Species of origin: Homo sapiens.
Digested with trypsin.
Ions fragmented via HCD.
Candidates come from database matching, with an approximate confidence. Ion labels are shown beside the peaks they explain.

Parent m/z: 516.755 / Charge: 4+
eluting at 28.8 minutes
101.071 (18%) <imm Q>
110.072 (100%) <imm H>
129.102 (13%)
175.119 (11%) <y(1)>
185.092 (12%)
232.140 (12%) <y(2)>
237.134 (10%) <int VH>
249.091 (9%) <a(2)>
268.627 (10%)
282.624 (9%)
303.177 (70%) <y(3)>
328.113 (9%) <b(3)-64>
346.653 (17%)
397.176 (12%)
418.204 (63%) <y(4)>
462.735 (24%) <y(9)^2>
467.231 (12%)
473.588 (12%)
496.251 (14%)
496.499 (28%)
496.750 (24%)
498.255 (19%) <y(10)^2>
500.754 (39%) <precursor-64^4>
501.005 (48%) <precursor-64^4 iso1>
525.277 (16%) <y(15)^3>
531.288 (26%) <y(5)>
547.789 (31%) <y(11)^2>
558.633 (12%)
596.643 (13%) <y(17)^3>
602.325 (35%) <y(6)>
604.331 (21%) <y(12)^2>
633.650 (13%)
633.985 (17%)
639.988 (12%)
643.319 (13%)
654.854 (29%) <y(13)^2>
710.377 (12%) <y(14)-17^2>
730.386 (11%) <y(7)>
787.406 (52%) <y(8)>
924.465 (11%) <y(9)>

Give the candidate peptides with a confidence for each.
M[+15.9949]EDVHQTLVAHGQALDAGR
ID confidence: 99%